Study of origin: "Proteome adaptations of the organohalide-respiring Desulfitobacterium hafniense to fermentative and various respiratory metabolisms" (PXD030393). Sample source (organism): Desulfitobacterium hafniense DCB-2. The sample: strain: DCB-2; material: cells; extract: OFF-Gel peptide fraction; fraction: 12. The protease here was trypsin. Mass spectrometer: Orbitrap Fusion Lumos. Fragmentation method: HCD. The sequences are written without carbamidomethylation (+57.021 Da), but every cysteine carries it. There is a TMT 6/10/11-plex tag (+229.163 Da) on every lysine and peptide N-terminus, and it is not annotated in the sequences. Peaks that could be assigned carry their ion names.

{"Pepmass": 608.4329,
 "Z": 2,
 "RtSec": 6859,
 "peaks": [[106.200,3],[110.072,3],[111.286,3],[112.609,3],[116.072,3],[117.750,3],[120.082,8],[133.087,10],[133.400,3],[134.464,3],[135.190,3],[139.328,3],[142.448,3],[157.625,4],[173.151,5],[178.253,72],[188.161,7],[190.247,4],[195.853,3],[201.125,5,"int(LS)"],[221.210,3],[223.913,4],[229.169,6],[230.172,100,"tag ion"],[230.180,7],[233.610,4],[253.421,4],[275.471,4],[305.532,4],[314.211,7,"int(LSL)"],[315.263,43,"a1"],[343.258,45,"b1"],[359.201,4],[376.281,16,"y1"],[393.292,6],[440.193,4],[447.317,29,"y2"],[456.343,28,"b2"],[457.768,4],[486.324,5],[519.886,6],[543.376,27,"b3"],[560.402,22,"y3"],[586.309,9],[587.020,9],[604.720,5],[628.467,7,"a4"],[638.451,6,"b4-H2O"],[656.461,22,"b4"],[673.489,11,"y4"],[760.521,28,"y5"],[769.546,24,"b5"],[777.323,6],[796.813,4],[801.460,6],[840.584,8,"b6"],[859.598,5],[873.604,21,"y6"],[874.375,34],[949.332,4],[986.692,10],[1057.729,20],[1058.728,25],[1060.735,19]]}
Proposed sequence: LLSLLAK
Chance of being right: 50%
Competing matches: ILSIIAK (confidence 50%)